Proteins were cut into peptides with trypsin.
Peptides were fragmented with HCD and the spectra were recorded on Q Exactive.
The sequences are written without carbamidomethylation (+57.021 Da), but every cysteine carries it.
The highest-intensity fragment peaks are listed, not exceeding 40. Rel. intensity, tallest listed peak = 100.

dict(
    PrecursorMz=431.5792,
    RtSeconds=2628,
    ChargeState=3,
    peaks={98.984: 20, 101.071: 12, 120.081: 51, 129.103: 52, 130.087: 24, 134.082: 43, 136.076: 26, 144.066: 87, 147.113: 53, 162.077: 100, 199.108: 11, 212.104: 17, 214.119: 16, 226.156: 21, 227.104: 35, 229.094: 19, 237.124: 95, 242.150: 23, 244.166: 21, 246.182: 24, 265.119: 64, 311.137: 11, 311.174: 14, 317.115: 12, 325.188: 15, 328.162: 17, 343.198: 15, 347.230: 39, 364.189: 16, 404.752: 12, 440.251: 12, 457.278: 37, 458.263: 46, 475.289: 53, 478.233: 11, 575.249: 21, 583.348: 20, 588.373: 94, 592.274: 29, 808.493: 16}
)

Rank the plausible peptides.
- TYVNNLIQTVK (very high, 99%)

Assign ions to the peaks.
| m/z | ion |
|---|---|
| 101.071 | immonium Q |
| 129.103 | y1-18 |
| 130.087 | y1-17 |
| 136.076 | immonium Y |
| 147.113 | y1 |
| 214.119 | internal VN |
| 229.094 | internal NN |
| 237.124 | a2 |
| 242.150 | internal IQ |
| 246.182 | y2 |
| 265.119 | b2 |
| 325.188 | internal IQT-18 |
| 328.162 | internal VNN |
| 343.198 | internal IQT |
| 347.230 | y3 |
| 364.189 | b3 |
| 457.278 | y4-18 |
| 458.263 | y4-17 |
| 475.289 | y4 |
| 478.233 | b4 |
| 575.249 | b5-17 |
| 588.373 | y5 |
| 592.274 | b5 |

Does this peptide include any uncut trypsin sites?
Missed sites: 0.

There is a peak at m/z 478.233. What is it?
The ion observed at m/z 478.233 is b4. It represents the first 4 residues (TYVN), charge 1+.